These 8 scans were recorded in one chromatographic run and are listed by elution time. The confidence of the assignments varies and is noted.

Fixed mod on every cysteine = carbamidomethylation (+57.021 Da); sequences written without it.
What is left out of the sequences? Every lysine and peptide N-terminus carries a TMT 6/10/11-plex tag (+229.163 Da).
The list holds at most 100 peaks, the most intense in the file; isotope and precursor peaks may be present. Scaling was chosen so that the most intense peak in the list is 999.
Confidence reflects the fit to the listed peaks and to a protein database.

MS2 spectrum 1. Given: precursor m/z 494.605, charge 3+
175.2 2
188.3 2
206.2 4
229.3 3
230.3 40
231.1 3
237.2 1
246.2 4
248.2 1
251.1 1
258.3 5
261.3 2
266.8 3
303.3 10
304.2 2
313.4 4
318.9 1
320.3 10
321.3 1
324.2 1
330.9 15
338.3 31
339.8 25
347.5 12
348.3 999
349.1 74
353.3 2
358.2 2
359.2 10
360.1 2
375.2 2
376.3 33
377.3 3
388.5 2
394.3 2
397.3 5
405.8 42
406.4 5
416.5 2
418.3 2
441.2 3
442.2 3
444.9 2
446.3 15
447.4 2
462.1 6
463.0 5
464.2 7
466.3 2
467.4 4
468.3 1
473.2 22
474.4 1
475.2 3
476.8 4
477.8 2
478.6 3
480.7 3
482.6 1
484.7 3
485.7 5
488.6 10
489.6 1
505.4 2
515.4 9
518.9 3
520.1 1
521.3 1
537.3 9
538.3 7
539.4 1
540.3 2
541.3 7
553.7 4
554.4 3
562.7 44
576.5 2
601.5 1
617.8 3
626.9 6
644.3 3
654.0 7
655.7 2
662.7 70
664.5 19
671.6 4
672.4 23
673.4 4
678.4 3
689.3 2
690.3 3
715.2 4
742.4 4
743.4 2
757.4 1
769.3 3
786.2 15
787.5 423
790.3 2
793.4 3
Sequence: ESPEDYRK
Conf.: probable
Other candidates: none
Annotation: y1 = 376.3 | y3²⁺ = 348.3 | y4²⁺ = 405.8 | y7²⁺ = 562.7 | b4 = 672.4 | b5 = 787.5 | y1 13C = 377.3 | b4 13C = 673.4

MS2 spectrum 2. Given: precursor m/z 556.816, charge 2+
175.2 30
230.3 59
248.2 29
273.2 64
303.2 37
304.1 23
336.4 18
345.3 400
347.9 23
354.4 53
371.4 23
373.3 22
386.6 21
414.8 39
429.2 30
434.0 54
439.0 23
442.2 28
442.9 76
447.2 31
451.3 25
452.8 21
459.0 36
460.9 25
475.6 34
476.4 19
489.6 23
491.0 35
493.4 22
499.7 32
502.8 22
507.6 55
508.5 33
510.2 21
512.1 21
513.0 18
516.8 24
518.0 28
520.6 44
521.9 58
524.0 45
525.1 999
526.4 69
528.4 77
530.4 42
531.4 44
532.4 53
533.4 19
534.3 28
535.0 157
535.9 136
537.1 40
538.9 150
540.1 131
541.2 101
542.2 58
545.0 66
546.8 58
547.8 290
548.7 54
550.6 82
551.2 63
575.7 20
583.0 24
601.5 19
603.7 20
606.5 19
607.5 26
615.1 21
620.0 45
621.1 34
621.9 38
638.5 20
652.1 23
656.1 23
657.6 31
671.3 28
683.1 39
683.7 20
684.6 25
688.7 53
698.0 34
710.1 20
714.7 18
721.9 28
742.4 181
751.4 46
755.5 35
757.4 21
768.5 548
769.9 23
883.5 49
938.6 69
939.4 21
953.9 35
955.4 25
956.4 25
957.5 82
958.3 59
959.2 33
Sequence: DPATGAPVR
Conf.: favoured
Other candidates: none
Annotation: y1 = 175.2 | y3 = 371.4 | y8 = 768.5 | b1 = 345.3 | b6 = 742.4 | b8 = 938.6 | precursor-H2O²⁺ = 547.8

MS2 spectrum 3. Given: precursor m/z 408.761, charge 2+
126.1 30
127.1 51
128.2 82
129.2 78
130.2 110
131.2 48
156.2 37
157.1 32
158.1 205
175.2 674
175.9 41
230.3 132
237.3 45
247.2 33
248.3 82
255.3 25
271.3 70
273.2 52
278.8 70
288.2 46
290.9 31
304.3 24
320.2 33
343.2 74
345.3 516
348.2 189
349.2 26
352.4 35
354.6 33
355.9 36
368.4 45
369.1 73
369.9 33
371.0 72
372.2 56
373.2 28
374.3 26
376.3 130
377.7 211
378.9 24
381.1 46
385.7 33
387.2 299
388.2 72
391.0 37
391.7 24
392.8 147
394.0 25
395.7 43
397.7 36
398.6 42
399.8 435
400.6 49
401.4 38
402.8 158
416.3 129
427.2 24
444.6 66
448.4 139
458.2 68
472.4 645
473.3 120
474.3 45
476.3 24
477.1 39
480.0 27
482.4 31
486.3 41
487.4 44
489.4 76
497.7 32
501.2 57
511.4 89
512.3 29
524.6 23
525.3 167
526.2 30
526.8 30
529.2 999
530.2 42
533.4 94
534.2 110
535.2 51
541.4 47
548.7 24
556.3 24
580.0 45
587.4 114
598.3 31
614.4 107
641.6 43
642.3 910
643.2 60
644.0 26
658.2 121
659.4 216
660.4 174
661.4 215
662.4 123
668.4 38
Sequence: unassigned

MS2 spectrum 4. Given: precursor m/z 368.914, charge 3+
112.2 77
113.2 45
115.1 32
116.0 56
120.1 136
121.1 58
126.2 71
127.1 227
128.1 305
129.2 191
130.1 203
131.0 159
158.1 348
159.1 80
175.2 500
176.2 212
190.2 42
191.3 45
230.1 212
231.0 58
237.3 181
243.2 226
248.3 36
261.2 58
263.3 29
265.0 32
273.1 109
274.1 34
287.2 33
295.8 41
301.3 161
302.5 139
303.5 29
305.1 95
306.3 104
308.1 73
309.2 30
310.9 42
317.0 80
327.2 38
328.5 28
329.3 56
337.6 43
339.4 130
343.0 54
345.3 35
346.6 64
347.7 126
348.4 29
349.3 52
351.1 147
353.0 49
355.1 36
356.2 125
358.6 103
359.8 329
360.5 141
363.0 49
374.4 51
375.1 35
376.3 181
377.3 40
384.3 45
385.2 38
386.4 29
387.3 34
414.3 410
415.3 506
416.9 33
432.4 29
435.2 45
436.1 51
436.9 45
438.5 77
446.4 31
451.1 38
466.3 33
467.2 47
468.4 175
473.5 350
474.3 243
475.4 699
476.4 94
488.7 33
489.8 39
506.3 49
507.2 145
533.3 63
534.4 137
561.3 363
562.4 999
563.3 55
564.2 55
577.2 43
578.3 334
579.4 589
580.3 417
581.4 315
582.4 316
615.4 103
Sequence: no peptide assigned

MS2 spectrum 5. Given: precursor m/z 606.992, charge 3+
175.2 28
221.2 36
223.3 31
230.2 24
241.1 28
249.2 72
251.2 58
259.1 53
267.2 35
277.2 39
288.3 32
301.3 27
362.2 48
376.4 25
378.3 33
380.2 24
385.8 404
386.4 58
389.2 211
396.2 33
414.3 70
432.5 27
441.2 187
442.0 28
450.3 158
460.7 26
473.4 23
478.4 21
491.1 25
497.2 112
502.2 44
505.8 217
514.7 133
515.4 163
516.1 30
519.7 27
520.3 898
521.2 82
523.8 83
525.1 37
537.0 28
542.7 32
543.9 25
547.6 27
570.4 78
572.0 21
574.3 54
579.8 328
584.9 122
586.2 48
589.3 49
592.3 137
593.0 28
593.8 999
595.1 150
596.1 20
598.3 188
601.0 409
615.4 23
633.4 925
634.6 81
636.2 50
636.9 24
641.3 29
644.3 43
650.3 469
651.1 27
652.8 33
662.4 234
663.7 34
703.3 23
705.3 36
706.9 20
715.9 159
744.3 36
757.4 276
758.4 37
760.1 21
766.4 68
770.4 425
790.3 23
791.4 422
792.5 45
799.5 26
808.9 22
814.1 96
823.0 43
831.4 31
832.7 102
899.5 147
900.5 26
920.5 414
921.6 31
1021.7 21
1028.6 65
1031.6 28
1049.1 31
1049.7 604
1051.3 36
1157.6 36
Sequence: no reliable match

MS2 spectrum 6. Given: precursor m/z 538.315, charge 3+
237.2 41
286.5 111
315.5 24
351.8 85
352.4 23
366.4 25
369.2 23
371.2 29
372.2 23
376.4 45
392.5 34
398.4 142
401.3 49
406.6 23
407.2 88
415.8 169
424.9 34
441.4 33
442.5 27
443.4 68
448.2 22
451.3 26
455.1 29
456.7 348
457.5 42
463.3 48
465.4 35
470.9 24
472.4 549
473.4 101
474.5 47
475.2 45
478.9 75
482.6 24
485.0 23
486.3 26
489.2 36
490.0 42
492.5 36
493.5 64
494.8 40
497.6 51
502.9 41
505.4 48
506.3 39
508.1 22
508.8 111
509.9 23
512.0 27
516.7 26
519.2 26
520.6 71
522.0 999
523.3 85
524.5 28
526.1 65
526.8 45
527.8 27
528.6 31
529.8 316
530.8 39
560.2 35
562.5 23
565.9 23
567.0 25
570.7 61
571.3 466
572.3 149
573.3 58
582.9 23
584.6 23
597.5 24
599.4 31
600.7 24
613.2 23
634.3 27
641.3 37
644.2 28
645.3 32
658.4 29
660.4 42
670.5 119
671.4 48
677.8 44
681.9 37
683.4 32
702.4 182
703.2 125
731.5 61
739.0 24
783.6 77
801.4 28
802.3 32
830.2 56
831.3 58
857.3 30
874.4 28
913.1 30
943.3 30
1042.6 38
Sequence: VMAEAVLVPEGLR
Conf.: favoured
Other candidates: none
Annotation: y5 = 571.3 | y5²⁺ = 286.5 | y6 = 670.5 | y7 = 783.6 | b4 = 660.4 | b5 = 731.5 | b6²⁺ = 415.8 | b7²⁺ = 472.4 | b8 = 1042.6 | b8²⁺ = 522.0 | y5 13C = 572.3 | y6 13C = 671.4

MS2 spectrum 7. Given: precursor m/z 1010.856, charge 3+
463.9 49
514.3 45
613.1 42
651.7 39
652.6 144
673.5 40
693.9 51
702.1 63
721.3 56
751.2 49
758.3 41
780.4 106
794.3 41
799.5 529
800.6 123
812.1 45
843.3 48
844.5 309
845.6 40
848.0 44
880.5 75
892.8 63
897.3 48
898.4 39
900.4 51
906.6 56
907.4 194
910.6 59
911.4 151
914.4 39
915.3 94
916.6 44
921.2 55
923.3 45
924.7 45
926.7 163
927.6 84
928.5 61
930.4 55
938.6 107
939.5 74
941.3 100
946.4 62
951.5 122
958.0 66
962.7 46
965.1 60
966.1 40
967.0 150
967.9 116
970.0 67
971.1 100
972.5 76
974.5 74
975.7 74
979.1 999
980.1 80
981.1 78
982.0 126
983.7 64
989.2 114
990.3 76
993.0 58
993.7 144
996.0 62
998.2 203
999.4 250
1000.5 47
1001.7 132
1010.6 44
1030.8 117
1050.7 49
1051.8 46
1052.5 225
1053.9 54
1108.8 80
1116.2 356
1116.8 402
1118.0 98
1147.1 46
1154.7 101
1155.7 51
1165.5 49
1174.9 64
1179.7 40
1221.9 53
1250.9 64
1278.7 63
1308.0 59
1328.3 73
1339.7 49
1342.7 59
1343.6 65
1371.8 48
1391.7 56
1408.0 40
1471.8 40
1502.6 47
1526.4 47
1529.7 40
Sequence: no peptide assigned

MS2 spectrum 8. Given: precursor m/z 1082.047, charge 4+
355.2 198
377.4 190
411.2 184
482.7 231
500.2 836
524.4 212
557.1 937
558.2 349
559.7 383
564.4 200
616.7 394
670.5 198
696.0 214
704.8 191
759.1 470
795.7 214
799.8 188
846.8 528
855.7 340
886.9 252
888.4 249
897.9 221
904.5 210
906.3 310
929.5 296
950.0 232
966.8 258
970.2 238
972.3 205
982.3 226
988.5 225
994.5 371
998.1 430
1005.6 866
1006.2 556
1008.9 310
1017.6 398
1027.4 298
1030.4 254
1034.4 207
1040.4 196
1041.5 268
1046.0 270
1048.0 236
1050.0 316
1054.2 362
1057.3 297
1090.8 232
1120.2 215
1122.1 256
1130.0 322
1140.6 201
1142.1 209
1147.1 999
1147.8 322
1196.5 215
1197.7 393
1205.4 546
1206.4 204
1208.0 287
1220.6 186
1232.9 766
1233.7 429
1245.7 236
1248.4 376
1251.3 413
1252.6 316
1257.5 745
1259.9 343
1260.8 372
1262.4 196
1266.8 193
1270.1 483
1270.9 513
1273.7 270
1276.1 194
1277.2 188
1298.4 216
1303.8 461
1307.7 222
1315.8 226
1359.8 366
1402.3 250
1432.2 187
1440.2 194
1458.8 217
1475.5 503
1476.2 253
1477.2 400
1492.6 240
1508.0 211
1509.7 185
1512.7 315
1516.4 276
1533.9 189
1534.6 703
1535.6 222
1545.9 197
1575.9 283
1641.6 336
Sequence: QANESFVQVAGM[+15.9949]TTTQASTLVQGVTTAVTMTQQLGPQQQ
Conf.: uncertain
Other candidates: QANESFVQVAGMTTTQASTLVQGVTTAVTM[+15.9949]TQQLGPQQQ, outside chance
The doubt is over which residue is modified.
Annotation for the leading candidate: y4 = 500.2 | y5 = 557.1 | y6 = 670.5 | y9 = 1027.4 | b6 = 906.3 | b7 = 1005.6 | b10 = 1303.8 | b21²⁺ = 1205.4 | b22²⁺ = 1270.1 | b23²⁺ = 1298.4 | b28²⁺ = 1533.9 | y10-H2O = 1140.6 | b2-H2O = 411.2 | b6-H2O = 888.4 | b7-NH3 = 988.5 | b19-H2O²⁺ = 1090.8 | b20-H2O²⁺ = 1147.1 | b22-H2O²⁺ = 1260.8 | b27-H2O²⁺ = 1475.5 | y5 13C = 558.2

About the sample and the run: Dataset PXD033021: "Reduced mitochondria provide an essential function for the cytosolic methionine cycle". Organism(s): Paratrimastix pyriformis. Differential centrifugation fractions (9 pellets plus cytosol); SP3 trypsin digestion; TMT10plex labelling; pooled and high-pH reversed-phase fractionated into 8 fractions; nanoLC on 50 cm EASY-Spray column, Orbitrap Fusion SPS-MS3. Conditions of this sample: material: cells; tmt channels: differential centrifugation subcellular fractions (LOPIT). Protease used: trypsin. Fragment spectra were generated by CID and measured on Orbitrap Fusion. Fragments were measured at unit resolution, so match them within 0.5 m/z.